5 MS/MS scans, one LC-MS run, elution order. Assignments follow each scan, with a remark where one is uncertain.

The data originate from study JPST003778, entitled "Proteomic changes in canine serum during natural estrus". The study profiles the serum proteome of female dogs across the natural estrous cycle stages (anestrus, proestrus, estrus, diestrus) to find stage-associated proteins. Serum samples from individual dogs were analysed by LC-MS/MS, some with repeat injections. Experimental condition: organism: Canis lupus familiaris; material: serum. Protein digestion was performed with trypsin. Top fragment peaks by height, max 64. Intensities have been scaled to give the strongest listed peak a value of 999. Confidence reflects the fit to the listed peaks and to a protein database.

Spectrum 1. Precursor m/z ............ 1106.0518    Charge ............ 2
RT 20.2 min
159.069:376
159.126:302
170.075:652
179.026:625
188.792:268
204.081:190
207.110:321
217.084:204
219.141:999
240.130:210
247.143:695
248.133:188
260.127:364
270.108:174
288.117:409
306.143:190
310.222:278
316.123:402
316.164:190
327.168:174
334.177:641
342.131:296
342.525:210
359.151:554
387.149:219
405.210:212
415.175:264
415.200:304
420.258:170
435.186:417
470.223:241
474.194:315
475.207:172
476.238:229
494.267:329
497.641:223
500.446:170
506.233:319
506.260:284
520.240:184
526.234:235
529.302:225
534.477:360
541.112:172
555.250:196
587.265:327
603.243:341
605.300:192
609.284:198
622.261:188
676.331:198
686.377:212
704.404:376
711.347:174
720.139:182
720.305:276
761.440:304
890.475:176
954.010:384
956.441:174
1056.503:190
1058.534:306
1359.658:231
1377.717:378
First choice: VFSAEADLSGITEEGPLM[Oxidation]LSK with an M+1 precursor, probable
Observed mass: 2210.089 Da (M+1 peak)
Fragment ions: b2+ (247.143); b3+ (334.177); y13+ (1377.717); y6+ (704.404); y4+ (494.267); y13-H2O+ (1359.658); b4+ (405.210); y6-H2O+ (686.377); b6+ (605.300); b3-H2O+ (316.164); y8+ (890.475)

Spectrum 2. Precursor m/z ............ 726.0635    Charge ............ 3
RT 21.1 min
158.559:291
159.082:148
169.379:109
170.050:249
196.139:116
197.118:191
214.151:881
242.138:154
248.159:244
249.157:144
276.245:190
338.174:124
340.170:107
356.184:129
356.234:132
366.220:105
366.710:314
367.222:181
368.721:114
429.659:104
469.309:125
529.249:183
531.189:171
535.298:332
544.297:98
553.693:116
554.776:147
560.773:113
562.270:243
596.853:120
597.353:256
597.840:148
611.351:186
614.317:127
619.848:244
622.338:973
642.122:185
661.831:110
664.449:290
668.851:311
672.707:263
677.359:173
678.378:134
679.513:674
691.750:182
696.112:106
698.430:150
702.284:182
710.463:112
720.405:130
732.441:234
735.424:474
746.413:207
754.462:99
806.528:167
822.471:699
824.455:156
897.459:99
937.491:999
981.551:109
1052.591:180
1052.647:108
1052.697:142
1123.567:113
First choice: QLNLKLLDNWDSLSSTVTK with an M+1 precursor, probable
Observed mass: 2175.169 Da (M+1 peak)
Fragment ions: y9+ (937.491); y6+ (622.338); y8+ (822.471); y7+ (735.424); y5+ (535.298); b11-NH3++ (668.851); y2+ (248.159); b10++ (619.848); b9+ (1052.591); b11++ (677.359); b7-NH3+ (806.528); LNLK internal (469.309); y10+ (1123.567); b6+ (710.463)

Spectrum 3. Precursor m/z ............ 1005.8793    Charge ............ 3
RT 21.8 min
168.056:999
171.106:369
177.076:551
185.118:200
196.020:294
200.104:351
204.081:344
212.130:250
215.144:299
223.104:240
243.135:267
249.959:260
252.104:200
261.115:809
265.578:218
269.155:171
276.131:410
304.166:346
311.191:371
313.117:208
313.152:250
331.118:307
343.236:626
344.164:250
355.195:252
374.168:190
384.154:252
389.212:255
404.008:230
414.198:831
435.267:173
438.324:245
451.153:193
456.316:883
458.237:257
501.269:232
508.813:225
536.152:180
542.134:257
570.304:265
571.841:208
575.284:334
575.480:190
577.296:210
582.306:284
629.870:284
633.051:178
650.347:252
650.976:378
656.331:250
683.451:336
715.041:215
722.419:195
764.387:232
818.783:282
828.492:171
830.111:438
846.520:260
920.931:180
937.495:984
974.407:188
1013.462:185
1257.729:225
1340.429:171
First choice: AVDQSVLLM[Oxidation]KPETELSPQSVYNLLPVK with an M+1 precursor, possible
Observed mass: 3014.616 Da (M+1 peak)
Fragment ions: y4+ (456.316); b4+ (414.198); y3+ (343.236); y6+ (683.451); y7+ (846.520); y11+ (1257.729); y10-H2O++ (571.841)

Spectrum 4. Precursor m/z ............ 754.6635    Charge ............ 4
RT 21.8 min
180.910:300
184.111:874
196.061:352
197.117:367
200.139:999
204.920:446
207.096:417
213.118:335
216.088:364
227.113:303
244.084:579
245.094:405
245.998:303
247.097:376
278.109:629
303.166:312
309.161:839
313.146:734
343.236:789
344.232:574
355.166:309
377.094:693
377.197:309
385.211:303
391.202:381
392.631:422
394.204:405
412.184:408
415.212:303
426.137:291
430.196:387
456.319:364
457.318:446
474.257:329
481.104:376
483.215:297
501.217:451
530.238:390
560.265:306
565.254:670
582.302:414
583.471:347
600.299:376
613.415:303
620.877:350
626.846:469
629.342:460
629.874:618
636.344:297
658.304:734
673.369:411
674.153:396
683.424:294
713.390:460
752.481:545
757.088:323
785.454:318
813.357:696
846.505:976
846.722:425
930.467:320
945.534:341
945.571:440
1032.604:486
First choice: AVDQSVLLM[Oxidation]KPETELSPQSVYNLLPVK with an M+1 precursor, likely
Observed mass: 3014.625 Da (M+1 peak)
Fragment ions: y7+ (846.505); y3+ (343.236); y9+ (1032.604); b7+ (713.390); y8+ (945.571); b6+ (600.299); y4+ (456.319); b5-H2O+ (483.215)

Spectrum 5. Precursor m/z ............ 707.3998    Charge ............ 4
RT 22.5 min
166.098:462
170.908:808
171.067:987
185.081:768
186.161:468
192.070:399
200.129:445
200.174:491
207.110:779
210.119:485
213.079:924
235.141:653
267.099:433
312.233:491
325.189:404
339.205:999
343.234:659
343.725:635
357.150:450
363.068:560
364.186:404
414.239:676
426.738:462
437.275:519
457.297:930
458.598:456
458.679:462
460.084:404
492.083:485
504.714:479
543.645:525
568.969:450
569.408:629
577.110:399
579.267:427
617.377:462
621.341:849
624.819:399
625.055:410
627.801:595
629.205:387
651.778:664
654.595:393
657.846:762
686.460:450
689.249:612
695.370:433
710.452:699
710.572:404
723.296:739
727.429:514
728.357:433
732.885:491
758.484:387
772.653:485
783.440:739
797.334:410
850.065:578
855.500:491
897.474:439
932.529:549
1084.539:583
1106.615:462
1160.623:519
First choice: no confident match
Observed mass: 2825.570 Da